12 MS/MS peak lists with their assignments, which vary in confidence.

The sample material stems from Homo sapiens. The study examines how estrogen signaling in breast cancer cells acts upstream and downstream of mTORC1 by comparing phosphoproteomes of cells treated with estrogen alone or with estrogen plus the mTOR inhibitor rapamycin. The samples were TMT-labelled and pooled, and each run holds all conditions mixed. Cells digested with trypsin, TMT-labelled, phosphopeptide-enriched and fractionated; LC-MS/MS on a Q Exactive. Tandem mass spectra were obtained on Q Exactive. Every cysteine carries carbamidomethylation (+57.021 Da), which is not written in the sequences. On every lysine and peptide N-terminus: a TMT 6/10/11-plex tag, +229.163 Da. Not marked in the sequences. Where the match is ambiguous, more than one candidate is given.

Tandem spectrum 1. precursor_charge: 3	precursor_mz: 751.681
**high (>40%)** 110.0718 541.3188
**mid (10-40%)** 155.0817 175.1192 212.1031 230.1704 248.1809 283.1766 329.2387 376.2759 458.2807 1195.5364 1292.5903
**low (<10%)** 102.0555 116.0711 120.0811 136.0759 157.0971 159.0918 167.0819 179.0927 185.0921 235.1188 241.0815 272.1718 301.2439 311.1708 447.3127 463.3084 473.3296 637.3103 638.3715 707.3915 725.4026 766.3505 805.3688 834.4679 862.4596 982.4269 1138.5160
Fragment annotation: none
ID: unknown

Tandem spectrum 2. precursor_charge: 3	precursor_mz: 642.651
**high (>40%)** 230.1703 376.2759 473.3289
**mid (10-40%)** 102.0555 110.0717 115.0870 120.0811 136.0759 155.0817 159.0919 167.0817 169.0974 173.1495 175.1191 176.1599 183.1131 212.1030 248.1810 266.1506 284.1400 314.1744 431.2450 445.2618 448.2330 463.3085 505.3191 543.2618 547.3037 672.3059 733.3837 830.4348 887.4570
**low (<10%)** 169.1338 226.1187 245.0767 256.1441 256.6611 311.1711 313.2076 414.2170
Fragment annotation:
- imm(E), 102.0555
- imm(W), 159.0919
- y1, 175.1191
- intact tag, 230.1703
- b3-H3PO4(2+), 256.6611
- b4-H3PO4(2+), 314.1744
- b6-H3PO4(2+), 414.2170
- y4, 448.2330
- y5, 547.3037
- y6, 733.3837
- y7, 830.4348
- y8, 887.4570
ID: RGS[Phospho]DAELGPWVMAAR with an M+1 precursor (99%)
Mods: phosphorylation on S3; Theoretical neutral mass: 1923.9229 Da; Share of listed intensity explained: 34%; Bond coverage: 6 of 14; Taxon: Homo sapiens

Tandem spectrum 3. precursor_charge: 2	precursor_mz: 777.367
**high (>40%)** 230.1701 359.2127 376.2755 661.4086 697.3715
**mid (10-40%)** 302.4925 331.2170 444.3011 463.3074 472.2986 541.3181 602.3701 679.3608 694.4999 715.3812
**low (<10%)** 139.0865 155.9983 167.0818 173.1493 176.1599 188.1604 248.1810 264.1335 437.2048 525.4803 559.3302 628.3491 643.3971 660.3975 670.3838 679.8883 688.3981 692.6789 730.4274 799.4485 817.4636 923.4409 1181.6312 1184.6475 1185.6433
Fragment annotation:
- intact tag, 230.1701
- b1, 359.2127
- y1, 376.2755
- a2, 444.3011
- y2, 463.3074
- b2, 472.2986
- b3-H3PO4, 541.3181
- b4-H3PO4, 628.3491
- y4-H2O, 643.3971
- y4, 661.4086
- y5-H3PO4, 730.4274
- y6-H3PO4, 817.4636
ID: EIS[Phospho]SS[Phospho]PTSK (65%) or EISS[Phospho]S[Phospho]PTSK (30%)
Taxon: Homo sapiens

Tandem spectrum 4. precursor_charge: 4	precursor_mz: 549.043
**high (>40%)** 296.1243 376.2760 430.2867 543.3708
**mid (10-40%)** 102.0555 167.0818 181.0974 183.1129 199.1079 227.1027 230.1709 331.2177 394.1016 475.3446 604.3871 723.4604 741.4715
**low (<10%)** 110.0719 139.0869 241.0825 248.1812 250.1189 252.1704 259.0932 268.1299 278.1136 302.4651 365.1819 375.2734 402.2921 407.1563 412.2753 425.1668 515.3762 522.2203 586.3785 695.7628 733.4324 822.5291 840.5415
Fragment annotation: none
ID: none found

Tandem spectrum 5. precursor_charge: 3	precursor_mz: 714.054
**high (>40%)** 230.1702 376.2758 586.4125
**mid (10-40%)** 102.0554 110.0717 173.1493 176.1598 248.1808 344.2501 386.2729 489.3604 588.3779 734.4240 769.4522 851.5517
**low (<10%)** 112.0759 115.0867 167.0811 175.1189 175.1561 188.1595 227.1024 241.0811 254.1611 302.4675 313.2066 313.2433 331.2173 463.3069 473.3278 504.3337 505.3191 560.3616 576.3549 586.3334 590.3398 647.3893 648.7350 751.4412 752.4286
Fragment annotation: none
ID: no peptide assigned

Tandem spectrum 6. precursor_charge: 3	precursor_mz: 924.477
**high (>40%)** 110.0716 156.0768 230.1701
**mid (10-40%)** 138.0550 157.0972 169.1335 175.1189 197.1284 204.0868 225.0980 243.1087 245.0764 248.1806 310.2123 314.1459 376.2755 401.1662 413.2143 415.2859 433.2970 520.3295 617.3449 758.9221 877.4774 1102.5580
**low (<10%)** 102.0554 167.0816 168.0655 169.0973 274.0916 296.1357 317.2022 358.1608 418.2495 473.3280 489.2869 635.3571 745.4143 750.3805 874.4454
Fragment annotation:
- imm(E), 102.0554
- imm(H), 110.0716
- y1, 156.0768
- internal-PA, 169.0973
- internal-PV-CO, 169.1335
- internal-PV, 197.1284
- y2-H2O, 225.0980
- intact tag, 230.1701
- y2, 243.1087
- y3-H2O, 296.1357
- internal-PVI, 310.2123
- y3, 314.1459
- b1, 317.2022
- internal-ELD, 358.1608
- y4, 413.2143
- internal-GK, 415.2859
- b2, 418.2495
- b3, 489.2869
- b4, 617.3449
- b10(2+), 758.9221
- b6, 874.4454
- b13-H3PO4(2+), 877.4774
- b8, 1102.5580
ID: STAQQELDGKPAS[Phospho]PTPVIVASH (65%) or STAQQELDGKPASPT[Phospho]PVIVASH (25%)
Taxon: Homo sapiens

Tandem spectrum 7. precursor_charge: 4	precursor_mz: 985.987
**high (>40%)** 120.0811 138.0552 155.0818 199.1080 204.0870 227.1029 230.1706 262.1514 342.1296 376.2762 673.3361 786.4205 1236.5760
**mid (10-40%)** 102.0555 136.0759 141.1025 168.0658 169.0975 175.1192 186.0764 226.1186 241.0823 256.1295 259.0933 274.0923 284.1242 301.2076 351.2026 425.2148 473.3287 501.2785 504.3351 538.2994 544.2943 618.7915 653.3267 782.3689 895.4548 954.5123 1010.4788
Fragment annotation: none
ID: unknown

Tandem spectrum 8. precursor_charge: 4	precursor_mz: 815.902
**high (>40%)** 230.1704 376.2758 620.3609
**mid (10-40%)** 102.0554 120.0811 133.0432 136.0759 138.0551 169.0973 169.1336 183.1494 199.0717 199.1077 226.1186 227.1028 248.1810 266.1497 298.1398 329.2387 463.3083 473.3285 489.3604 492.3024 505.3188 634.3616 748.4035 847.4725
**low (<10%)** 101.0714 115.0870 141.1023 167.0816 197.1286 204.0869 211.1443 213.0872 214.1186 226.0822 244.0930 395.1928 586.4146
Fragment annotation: none
ID: no confident match

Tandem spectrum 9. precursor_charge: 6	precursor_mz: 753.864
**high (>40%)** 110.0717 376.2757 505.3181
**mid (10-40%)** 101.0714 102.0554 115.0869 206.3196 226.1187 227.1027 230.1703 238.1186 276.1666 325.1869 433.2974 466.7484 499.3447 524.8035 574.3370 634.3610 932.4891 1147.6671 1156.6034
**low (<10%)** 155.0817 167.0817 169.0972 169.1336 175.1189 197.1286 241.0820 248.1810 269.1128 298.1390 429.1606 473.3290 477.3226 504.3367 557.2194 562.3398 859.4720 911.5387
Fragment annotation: none
ID: unknown

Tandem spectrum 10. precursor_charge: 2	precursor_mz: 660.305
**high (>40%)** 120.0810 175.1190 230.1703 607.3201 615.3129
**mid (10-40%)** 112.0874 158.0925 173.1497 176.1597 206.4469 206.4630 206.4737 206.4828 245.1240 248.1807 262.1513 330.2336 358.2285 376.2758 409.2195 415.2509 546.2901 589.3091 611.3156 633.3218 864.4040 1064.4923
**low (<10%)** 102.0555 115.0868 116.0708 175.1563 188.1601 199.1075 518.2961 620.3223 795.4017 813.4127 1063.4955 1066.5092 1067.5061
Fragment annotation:
- imm(R-NH3), 112.0874
- imm(F), 120.0810
- y1-NH3, 158.0925
- y1, 175.1190
- internal-PT, 199.1075
- intact tag, 230.1703
- y2-NH3, 245.1240
- y2, 262.1513
- a1, 330.2336
- b1, 358.2285
- y3, 409.2195
- b2, 415.2509
- a3, 518.2961
- b3, 546.2901
- y5-H2O, 589.3091
- y5, 607.3201
- p-H3PO4(2+), 611.3156
- b4-H3PO4, 615.3129
- b6-H3PO4, 813.4127
- y8-H3PO4, 864.4040
ID: QGMS[Phospho]PTFSR (98%)
Mods: phosphorylation on S4; Theoretical neutral mass: 1318.5944 Da; Share of listed intensity explained: 67%; Bond coverage: 7 of 8; Taxon: Homo sapiens

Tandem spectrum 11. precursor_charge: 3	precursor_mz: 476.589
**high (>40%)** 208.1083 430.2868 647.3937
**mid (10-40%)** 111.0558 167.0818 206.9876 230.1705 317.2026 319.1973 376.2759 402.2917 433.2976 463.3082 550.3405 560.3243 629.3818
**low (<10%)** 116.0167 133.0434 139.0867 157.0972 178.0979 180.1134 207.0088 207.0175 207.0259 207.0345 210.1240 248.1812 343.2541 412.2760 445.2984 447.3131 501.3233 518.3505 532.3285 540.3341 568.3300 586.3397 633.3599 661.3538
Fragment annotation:
- intact tag, 230.1705
- b1, 317.2026
- y1, 376.2759
- a2, 402.2917
- b2-H2O, 412.2760
- b2, 430.2868
- y2-H2O, 445.2984
- y2, 463.3082
- y3-H2O, 532.3285
- y3, 550.3405
- b4-H3PO4, 586.3397
- y4-H2O, 629.3818
- y4, 647.3937
ID: SLSS[Phospho]PPSSK (95%)
Mods: phosphorylation on S4; Theoretical neutral mass: 1426.7475 Da; Share of listed intensity explained: 51%; Bond coverage: 6 of 8; Taxon: Homo sapiens

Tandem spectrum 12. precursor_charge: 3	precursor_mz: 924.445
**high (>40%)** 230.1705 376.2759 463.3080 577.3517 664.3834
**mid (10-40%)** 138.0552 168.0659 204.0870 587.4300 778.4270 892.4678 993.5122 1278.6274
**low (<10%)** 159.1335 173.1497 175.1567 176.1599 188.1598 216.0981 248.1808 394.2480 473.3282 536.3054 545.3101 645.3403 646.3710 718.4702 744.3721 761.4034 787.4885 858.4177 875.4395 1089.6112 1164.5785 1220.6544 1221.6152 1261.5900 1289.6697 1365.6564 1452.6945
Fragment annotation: none
ID: unidentified